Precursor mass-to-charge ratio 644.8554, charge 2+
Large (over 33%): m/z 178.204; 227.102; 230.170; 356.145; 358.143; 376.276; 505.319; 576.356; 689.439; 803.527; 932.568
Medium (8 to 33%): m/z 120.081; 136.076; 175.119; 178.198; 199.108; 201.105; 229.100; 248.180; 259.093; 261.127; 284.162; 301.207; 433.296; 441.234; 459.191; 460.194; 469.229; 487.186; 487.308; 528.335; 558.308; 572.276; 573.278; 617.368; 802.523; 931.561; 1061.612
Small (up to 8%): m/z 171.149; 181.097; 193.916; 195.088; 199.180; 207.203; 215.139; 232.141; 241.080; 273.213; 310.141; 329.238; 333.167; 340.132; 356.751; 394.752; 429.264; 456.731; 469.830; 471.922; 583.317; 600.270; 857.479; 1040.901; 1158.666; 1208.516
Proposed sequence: MPEEILAEK[TMT6plex], probability 99%
Molecular formula: C54[13C]4H98N11[15N]O18S
Precursor error: +1.2 ppm
Bonds covered: 7 of 8
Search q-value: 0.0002
Source protein: Carboxylesterase 1E (Ces1e, Q64176)
Residues: 331-339
Precursor neutral mass: 1287.696 Da
Stretches of unproven order: M1-P2
Peak labels: {"201.105": "a2", "229.100": "b2", "230.170": "intact tag", "340.132": "b3-H2O", "356.145": "int. PEE", "358.143": "b3", "376.276": "y1", "459.191": "a4", "469.229": "int. PEEI", "487.186": "b4", "487.308": "y2-H2O", "505.319": "y2", "572.276": "a5", "576.356": "y3", "600.270": "b5", "689.439": "y4", "802.523": "y5", "931.561": "y6"}

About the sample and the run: The sample originates from Mus musculus. Conditions of this sample: run type: fraction series; material: liver; genotype: Hlcs floxed; time: 24 h fasted; tmt mix: eGFP-injected control and iCre-injected Hlcs liver knockout; fraction: 11. Digestion was done with trypsin. These are HCD spectra acquired on Orbitrap Fusion Lumos.